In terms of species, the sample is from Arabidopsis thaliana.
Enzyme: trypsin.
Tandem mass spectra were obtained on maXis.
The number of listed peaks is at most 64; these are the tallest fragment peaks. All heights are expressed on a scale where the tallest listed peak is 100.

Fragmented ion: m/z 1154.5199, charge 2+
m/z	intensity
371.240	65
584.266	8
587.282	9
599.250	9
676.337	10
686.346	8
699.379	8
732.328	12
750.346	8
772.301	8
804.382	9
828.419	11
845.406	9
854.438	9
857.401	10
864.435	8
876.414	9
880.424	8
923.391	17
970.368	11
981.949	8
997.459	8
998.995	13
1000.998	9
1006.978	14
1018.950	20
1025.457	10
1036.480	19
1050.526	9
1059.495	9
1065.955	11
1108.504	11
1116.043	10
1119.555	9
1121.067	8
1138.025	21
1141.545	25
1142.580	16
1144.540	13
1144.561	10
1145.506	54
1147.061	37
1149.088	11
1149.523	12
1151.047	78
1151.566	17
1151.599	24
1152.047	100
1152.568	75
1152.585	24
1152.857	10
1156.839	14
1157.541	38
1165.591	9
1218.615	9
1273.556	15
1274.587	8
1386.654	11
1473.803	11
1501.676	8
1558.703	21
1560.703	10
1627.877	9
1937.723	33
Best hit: TGIWEYGDIQSDDEDNVPVR
Confidence: 0.99
Modified residues: none; Intensity explained: 21%; Cleavages seen: 10 of 19; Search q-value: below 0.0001; Order not fixed by the main ion series: T1-I3, W4-E5, S11-D13, D15-V17, P18-R20
Assigned peaks:
ion	m/z
y3	371.240
y6	699.379
y7	828.419
y10	1145.506
y11	1273.556
y12	1386.654
y13	1501.676
y14	1558.703
y17^2	1018.950
b5	587.282
b6	750.346
b6-18	732.328